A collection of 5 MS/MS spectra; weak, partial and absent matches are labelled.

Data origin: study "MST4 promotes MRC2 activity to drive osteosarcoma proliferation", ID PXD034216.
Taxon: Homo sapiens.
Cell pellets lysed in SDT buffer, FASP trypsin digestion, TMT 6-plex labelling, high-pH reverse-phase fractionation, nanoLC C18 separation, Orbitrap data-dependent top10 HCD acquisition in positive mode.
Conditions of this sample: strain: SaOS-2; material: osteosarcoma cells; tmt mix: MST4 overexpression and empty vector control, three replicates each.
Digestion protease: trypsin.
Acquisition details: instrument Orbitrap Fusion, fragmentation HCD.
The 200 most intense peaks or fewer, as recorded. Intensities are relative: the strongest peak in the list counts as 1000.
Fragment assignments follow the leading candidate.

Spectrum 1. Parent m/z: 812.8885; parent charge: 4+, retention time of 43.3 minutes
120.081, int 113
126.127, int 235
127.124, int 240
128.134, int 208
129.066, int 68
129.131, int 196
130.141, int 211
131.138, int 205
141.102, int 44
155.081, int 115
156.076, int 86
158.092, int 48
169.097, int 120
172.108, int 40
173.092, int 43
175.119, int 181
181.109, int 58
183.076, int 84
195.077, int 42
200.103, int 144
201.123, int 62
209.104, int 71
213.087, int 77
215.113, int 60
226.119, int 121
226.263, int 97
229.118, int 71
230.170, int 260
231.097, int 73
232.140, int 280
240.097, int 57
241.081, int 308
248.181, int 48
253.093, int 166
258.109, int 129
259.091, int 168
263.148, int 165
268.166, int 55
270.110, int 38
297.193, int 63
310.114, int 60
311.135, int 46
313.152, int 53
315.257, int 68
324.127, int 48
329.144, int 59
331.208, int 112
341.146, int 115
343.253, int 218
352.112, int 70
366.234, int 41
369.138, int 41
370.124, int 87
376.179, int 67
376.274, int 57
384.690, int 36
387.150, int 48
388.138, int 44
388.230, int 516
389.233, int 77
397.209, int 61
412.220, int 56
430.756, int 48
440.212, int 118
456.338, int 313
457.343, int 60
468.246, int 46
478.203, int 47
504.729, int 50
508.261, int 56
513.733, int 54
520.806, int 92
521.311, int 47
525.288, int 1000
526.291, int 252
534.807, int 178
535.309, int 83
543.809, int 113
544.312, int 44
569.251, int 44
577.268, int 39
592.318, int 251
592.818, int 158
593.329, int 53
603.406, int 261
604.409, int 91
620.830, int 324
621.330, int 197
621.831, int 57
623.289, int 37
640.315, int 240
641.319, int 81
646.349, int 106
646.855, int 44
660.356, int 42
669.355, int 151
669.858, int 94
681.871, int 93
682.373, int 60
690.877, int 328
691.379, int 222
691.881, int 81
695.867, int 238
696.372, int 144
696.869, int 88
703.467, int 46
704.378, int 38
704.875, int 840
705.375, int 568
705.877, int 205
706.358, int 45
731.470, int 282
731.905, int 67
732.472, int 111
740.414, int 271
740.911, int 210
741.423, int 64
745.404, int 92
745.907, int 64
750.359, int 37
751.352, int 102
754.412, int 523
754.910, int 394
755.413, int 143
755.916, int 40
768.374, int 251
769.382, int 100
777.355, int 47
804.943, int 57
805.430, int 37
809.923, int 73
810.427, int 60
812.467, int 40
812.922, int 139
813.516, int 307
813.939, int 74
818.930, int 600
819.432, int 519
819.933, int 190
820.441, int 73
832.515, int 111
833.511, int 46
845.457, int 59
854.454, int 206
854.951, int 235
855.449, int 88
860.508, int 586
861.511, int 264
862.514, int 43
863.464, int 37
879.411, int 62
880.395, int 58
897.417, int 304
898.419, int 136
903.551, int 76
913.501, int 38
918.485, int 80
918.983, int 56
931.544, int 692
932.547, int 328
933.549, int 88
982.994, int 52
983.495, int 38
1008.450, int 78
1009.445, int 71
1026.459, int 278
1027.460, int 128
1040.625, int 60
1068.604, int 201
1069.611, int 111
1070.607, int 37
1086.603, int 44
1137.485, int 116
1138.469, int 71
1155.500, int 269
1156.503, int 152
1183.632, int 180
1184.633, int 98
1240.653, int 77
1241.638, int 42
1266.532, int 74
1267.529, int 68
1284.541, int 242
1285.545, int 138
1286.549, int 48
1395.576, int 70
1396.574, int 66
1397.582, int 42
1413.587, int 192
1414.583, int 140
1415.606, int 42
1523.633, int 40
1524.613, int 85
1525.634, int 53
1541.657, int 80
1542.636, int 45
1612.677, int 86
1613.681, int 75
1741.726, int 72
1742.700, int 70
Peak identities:
immonium F	120.081
reporter ion	126.127
reporter ion	127.124
reporter ion	128.134
reporter ion	129.131
reporter ion	130.141
reporter ion	131.138
internal-PA-28	141.102
internal-GP	155.081
y1-17	158.092
internal-PA	169.097
internal-AQ-28	172.108
y1	175.119
internal-AH-28	181.109
internal-AQ	200.103
internal-VE-28	201.123
internal-AH	209.104
y2-17	215.113
internal-GPA	226.119
internal-VE	229.118
whole tag	230.170
internal-EE-28	231.097
y2	232.140
internal-QE-18	240.097
internal-EE-18	241.081
internal-HN(deam)	253.093
internal-QE	258.109
internal-EE	259.091
y5(2+)	263.148
internal-PAV	268.166
internal-N(deam)GP	270.110
internal-HN(deam)G	310.114
internal-QEA-18	311.135
a1	315.257
internal-AHN(deam)	324.127
internal-QEA	329.144
y3	331.208
internal-N(deam)GPA	341.146
b1	343.253
internal-QEE-18	369.138
y7-17(2+)	376.179
y7(2+)	384.690
internal-QEE	387.150
y4	388.230
y4 13C	389.233
internal-PAVE	397.209
b2	456.338
b2 13C	457.343
internal-PAVEA	468.246
y9-18(2+)	504.729
y5-17	508.261
y9(2+)	513.733
y5	525.288
y5 13C	526.291
b7(2+)	534.807
b7(2+) 13C	535.309
y10-18(2+)	569.251
b8(2+)	592.318
b8(2+) 13C	592.818
b3	603.406
b3 13C	604.409
b9(2+)	620.830
b9(2+) 13C	621.330
b9(2+) 13C2	621.831
y6-17	623.289
y6	640.315
y6 13C	641.319
b10-18(2+)	660.356
b10(2+)	669.355
b10(2+) 13C	669.858
b11-18(2+)	695.867
b11-18(2+) 13C	696.372
b11-18(2+) 13C2	696.869
a4	703.467
b11(2+)	704.875
b11(2+) 13C	705.375
b11(2+) 13C2	705.877
b4	731.470
b4 13C	732.472
b12-18(2+)	745.404
b12-18(2+) 13C	745.907
y7-18	750.359
y7-17	751.352
b12(2+)	754.412
b12(2+) 13C	754.910
b12(2+) 13C2	755.413
b12(2+) 13C3	755.916
y7	768.374
y7 13C	769.382
b13-18(2+)	809.923
b13-18(2+) 13C	810.427
b13(2+)	818.930
b13(2+) 13C	819.432
b13(2+) 13C2	819.933
b13(2+) 13C3	820.441
a5	832.515
a5 13C	833.511
b14(2+)	854.454
b14(2+) 13C	854.951
b14(2+) 13C2	855.449
b5	860.508
b5 13C	861.511
b5 13C2	862.514
y8-18	879.411
y8-17	880.395
y8	897.417
y8 13C	898.419
a6	903.551
b15(2+)	918.485
b15(2+) 13C	918.983
b6	931.544
b6 13C	932.547
b6 13C2	933.549
b16(2+)	982.994
b16(2+) 13C	983.495
y9-18	1008.450
y9-18 13C	1009.445
y9	1026.459
y9 13C	1027.460
b7	1068.604
b7 13C	1069.611
b7 13C2	1070.607
y10-18	1137.485
y10-17	1138.469
y10	1155.500
y10 13C	1156.503
b8	1183.632
b8 13C	1184.633
b9	1240.653
y11-18	1266.532
y11-18 13C	1267.529
y11	1284.541
y11 13C	1285.545
y11 13C2	1286.549
y12-18	1395.576
y12-18 13C	1396.574
y12-18 13C2	1397.582
y12	1413.587
y12 13C	1414.583
y13-18	1523.633
y13-17	1524.613
y13	1541.657
y14	1612.677
y14 13C	1613.681
y15	1741.726
Peptide call: (tmt)-LLFQEAHN(deam)GPAVEAQEEEEEQDHGVGR
Match confidence: 99%
Next best: none in contention
Mods: a TMT 6/10/11-plex tag on the N-terminus and deamidation on N8
Elemental formula: C135[13C]4H211N38[15N]O51
Share of listed intensity explained: 84%

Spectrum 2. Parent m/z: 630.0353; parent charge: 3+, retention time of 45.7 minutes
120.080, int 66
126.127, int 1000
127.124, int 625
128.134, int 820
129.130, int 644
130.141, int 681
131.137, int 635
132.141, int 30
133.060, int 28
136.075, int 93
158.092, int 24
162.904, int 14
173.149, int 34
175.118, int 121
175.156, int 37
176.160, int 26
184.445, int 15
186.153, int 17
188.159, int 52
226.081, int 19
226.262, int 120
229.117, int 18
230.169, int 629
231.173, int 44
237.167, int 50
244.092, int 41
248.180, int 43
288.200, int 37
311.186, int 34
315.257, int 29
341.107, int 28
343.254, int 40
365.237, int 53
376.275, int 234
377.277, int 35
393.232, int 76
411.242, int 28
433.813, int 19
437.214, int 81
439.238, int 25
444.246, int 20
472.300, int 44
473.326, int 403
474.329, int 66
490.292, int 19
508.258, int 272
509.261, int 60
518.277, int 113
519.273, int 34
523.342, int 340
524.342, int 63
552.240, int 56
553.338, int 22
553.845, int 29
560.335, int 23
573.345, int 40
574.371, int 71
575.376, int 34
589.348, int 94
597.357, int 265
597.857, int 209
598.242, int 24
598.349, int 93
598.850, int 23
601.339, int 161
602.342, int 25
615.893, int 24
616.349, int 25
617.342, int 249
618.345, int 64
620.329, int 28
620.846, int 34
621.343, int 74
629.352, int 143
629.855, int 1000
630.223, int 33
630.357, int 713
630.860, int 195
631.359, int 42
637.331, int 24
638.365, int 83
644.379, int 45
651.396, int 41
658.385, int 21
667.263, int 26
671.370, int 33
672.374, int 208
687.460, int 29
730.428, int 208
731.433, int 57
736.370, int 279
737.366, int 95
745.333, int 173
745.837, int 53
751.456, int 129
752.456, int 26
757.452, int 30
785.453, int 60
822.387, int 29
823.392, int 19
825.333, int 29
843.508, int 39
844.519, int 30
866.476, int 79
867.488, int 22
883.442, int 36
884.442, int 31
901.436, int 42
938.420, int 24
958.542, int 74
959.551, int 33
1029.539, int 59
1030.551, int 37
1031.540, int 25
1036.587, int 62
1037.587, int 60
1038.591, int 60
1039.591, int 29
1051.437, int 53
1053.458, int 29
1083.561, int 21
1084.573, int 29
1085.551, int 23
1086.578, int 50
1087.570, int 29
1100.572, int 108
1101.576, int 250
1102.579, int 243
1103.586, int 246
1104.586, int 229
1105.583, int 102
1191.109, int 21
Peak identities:
reporter ion	126.127
reporter ion	127.124
reporter ion	128.134
reporter ion	129.130
reporter ion	130.141
reporter ion	131.137
reporter ion 13C	132.141
whole tag	230.169
whole tag 13C	231.173
y2(2+)	237.167
y1	376.275
y1 13C	377.277
y2	473.326
y2 13C	474.329
b3	518.277
y3	574.371
y3 13C	575.376
a4	589.348
b4	617.342
b4 13C	618.345
y4	687.460
b5	730.428
b5 13C	731.433
b6	843.508
b6 13C	844.519
b7	958.542
b7 13C	959.551
Peptide call: (tmt)-SSNVLLDQNLTPK(tmt) as its M+1 isotope
Match confidence: 95%
Next best: none in contention
Mods: a TMT 6/10/11-plex tag on the N-terminus and a TMT 6/10/11-plex tag on K13
Elemental formula: C77[13C]8H145N19[15N]2O26
Share of listed intensity explained: 44%

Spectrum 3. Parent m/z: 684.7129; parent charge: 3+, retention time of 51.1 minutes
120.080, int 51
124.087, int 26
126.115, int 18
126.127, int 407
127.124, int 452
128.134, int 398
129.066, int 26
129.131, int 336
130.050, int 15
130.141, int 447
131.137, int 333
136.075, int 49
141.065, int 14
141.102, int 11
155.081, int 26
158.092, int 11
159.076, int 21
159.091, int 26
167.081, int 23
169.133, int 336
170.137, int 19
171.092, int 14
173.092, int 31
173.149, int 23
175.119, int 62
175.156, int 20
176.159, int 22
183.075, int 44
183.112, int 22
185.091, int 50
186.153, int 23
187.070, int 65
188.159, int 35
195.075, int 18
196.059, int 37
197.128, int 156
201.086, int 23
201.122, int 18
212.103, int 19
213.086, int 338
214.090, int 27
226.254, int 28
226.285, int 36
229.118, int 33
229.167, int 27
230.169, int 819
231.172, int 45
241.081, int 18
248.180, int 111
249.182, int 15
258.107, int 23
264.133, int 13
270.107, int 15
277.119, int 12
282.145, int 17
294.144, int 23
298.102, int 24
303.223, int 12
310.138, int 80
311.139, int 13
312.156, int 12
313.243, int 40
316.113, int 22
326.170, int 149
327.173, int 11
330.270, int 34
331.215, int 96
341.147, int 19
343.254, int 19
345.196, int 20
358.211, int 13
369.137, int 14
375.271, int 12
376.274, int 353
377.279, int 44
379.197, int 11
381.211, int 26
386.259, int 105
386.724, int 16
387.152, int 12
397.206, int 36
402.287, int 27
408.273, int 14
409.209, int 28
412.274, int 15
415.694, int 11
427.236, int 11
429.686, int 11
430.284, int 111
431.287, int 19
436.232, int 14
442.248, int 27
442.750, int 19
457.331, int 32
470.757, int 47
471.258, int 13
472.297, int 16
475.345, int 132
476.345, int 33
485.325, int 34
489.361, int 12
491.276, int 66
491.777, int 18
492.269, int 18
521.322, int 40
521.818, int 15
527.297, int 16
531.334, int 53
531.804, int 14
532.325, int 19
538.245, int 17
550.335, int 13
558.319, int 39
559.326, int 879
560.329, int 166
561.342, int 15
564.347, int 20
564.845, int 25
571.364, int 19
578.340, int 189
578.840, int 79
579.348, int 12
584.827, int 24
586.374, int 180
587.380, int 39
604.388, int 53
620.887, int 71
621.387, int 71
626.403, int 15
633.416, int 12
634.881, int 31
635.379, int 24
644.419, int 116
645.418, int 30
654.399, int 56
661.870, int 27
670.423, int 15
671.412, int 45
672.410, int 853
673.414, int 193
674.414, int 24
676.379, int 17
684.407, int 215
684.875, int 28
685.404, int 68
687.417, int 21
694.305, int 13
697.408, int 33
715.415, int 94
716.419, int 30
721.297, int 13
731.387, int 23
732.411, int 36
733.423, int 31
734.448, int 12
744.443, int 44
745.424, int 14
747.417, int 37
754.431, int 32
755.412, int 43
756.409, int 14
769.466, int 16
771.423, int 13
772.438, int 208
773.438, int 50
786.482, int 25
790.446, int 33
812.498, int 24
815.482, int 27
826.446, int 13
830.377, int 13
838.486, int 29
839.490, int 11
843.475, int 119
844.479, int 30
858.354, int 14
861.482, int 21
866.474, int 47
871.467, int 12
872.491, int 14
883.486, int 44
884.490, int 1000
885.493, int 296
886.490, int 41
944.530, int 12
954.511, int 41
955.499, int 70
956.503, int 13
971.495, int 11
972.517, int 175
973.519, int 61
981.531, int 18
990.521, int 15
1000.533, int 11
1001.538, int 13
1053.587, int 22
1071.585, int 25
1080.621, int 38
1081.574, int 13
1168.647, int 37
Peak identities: -
Peptide call: none found

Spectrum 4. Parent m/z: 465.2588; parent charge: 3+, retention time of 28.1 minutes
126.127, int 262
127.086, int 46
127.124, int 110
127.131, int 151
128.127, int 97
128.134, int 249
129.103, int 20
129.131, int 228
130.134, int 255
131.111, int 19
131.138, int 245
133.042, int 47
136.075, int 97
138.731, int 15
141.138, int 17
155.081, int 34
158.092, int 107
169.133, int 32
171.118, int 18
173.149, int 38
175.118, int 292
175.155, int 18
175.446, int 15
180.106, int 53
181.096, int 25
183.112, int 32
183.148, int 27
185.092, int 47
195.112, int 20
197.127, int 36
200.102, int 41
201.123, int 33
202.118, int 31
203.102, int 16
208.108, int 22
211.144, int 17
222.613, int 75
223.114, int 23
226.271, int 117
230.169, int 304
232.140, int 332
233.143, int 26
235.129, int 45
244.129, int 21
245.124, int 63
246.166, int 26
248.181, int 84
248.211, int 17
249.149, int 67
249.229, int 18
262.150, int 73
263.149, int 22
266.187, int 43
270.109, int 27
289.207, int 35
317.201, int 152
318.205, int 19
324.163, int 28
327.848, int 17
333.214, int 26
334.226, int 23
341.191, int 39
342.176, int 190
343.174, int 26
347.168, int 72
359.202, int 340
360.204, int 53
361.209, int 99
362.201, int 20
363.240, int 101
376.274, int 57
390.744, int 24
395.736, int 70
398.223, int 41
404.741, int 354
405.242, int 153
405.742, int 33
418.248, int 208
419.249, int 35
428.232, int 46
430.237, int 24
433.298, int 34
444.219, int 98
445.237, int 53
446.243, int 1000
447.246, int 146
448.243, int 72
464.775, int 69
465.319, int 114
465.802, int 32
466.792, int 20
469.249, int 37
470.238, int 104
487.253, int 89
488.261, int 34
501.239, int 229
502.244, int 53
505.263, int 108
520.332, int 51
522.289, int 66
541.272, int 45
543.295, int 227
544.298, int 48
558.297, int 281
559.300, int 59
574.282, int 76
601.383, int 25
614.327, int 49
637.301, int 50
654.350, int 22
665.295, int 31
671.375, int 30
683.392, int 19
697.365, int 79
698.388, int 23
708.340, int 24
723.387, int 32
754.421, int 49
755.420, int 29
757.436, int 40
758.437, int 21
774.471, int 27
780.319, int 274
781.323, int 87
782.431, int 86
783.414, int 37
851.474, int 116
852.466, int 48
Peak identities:
reporter ion	126.127
reporter ion	127.124
reporter ion	127.131
reporter ion	128.127
reporter ion	128.134
reporter ion	129.131
reporter ion	130.134
reporter ion	131.138
y1-17	158.092
internal-T(-h2o)L-28	169.133
y1	175.118
y3(2+)	180.106
internal-PT(-h2o)	181.096
internal-PS	185.092
internal-PP	195.112
internal-T(-h2o)L	197.127
internal-AQ	200.102
whole tag	230.169
y4-18(2+)	235.129
y2-17	245.124
y2	262.150
a1	289.207
b1	317.201
b1 13C	318.205
y3-18	341.191
y3-17	342.176
y3	359.202
y3 13C	360.204
a2	418.248
a2 13C	419.249
b2-18	428.232
b2	446.243
b2 13C	447.246
y4-18	469.249
y4-17	470.238
y5-17	541.272
b3	543.295
b3 13C	544.298
y5	558.297
y5 13C	559.300
y6-17	654.350
y6	671.375
b5	723.387
y7	754.421
y7 13C	755.420
y8	851.474
Peptide call: (tmt)-SEPPT(-h2o)LAQPSR
Match confidence: 90%
Next best: none in contention
Mods: a TMT 6/10/11-plex tag on the N-terminus and dehydration on T5
Elemental formula: C58[13C]4H101N16[15N]O19
Share of listed intensity explained: 56%

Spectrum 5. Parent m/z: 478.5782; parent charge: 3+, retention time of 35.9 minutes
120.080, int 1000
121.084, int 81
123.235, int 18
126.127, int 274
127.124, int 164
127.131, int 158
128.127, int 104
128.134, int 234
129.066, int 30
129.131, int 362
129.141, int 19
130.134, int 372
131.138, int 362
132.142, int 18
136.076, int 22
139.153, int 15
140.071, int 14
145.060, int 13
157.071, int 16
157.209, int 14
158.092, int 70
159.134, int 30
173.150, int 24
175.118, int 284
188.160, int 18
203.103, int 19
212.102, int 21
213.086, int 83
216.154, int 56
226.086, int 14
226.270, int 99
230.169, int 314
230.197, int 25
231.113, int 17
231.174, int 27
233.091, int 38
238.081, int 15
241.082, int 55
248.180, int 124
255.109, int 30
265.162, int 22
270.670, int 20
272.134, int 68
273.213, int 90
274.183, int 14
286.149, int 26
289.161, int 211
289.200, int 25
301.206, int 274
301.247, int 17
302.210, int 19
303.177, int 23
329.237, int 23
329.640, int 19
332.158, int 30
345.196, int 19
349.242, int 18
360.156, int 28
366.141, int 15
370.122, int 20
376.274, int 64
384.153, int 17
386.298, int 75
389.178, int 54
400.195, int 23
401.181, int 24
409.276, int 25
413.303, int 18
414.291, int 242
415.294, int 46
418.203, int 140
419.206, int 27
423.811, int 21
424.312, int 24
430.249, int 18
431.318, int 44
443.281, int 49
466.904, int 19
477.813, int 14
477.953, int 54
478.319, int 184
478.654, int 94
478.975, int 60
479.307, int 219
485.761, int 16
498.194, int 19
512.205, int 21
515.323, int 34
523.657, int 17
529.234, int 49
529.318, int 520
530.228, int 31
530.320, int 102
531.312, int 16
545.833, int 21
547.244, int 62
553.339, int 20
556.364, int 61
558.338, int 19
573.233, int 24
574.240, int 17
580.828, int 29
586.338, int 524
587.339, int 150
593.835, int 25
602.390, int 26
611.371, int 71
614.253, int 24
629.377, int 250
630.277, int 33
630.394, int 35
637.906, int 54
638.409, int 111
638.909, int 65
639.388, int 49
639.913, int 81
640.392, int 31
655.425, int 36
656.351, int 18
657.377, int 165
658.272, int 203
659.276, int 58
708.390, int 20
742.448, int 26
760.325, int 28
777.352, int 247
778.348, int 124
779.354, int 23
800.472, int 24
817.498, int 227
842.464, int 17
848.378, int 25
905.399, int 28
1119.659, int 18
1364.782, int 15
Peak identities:
immonium F	120.080
immonium F 13C	121.084
reporter ion	126.127
reporter ion	127.124
reporter ion	127.131
reporter ion	128.127
reporter ion	128.134
internal-GA	129.066
reporter ion	129.131
reporter ion	129.141
reporter ion	130.134
reporter ion	131.138
reporter ion 13C	132.142
y1-17	158.092
y1	175.118
internal-T(-h2o)E	213.086
whole tag	230.169
internal-FT(-h2o)	231.113
whole tag 13C	231.174
y2-17	272.134
a1	273.213
y2	289.161
b1	301.206
b1 13C	302.210
internal-FT(-h2o)E	360.156
a2	386.298
y6(2+)	389.178
y3-18	400.195
y3-17	401.181
b2	414.291
b2 13C	415.294
y3	418.203
y3 13C	419.206
y4-18	529.234
b3	529.318
b3 13C	530.320
y4	547.244
b4	586.338
b4 13C	587.339
a5	629.377
y5	630.277
b5	657.377
y6-17	760.325
y6	777.352
y6 13C	778.348
y6 13C2	779.354
Peptide call: (tmt)-ALDGAFT(-h2o)EENR
Match confidence: 85%
Next best: none in contention
Mods: a TMT 6/10/11-plex tag on the N-terminus and dehydration on T7
Elemental formula: C59[13C]4H97N16[15N]O21
Share of listed intensity explained: 68%